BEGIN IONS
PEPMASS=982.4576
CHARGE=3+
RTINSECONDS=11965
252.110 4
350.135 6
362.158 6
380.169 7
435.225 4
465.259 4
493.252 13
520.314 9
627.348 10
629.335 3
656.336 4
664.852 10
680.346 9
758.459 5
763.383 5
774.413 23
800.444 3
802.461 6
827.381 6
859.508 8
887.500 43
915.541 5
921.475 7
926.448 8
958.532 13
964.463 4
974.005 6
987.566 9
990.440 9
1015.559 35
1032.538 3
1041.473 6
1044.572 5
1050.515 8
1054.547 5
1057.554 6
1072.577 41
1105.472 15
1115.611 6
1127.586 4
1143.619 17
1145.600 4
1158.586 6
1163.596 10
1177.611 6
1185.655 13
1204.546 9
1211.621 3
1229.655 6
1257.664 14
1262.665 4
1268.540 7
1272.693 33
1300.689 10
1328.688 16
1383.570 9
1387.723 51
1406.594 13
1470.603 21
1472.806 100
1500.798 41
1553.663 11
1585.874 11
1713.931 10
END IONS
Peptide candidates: {"IIREDFLQQNAFSDYDYM(+15.99)C(+57.02)PLYK": "near certain, 99%"}
Modifications: oxidation on M18 and carbamidomethylation on C19
Molecular formula: C133H193N31O41S2
Calculated mass: 2944.3412 Da
Mass error: +3.3 ppm
Backbone bonds with an ion: 15 of 22
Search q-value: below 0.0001
Organism: Toxoplasma gondii
Order taken from the database: I1-D5, P20-K23
Annotation: 887.500 is b7, 1015.559 is b8, 774.413 is b6, 1470.603 is y11, 1143.619 is b9, 1328.688 is b11, 1105.472 is y8, 1257.664 is b10, 1406.594 is y11-CH4SO, 1553.663 is y12-CH4SO, 664.852 is b11++, 627.348 is b5, 680.346 is y5, 987.566 is a8, 990.440 is y7, 520.314 is y4, 1383.570 is y10, 859.508 is a7, 926.448 is y7-CH4SO, 1268.540 is y9, 1041.473 is y8-CH4SO, 827.381 is y6, 350.135 is internal-FSD, 763.383 is y6-CH4SO, 656.336 is b11-NH3++, 629.335 is b10++

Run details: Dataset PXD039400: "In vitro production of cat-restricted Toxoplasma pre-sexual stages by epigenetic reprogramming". Organisms in this study: Homo sapiens and Toxoplasma gondii RH. Sample details: strain: RH AP2XII-1 mAID / AP2XI-2 mAID; material: infected human foreskin fibroblast cells; genotype: AP2XII-1 and AP2XI-2 conditional double knockdown (auxin-inducible degron); treatment: indole-3-acetic acid (AP2 depletion); time: 48 h; medium: DMEM with 10% fetal bovine serum. Digestion was done with trypsin. These spectra were measured on Q Exactive HF.